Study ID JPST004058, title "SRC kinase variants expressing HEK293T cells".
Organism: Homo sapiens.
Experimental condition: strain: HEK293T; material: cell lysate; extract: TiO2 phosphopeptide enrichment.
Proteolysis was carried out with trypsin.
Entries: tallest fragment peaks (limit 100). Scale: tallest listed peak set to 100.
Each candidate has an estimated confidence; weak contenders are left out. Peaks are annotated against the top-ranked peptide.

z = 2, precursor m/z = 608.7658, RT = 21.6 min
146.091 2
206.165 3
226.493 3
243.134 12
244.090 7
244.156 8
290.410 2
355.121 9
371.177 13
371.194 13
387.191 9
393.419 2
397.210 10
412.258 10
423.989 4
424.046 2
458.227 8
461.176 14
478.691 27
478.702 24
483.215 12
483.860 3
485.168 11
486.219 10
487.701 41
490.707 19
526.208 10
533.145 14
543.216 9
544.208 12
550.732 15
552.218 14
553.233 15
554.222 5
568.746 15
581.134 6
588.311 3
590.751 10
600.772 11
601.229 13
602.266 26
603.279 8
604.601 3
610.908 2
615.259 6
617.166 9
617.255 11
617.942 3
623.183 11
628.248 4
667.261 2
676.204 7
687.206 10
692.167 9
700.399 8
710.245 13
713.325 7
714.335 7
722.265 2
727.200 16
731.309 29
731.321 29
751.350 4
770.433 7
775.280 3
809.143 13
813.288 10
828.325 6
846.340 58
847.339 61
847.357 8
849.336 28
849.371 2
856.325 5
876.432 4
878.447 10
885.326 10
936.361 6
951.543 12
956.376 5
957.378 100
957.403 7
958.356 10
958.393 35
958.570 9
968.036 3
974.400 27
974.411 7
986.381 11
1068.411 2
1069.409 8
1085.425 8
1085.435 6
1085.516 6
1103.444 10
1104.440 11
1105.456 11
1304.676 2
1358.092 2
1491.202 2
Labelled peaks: 602.266: y4+, 731.309: y5+ +E, 846.340: y6+ +D, 974.400: y7+ +Q, 487.701: y7++, 1103.444: y8+ +E, 552.218: y8++, 243.134: b2+ +LE, 371.194: b3+ +Q, 486.219: b4+ +D, 615.259: b5+ +E, 828.325: y6-H2O+, 956.376: y7-H2O+, 957.378: y7-NH3+, 478.702: y7-H2O++, 1085.435: y8-H2O+, 543.216: y8-H2O++, 458.227: a4+, 847.339: y6+ 13C, 1104.440: y8+ 13C
Rank 1: LEQDEY[+79.9663]ALR - very strong, 99%
Chemical formula: C49H78N13O21P
Calculated monoisotopic mass: 1215.5173 Da
Matched intensity: 40%
Cleavages seen: 5 of 8
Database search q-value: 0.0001
Protein match: Trifunctional enzyme subunit beta, mitochondrial (HADHB, P55084)
Organism: Homo sapiens
Neutral mass: 1215.517 Da
Order not fixed by the main ion series: Y6-R9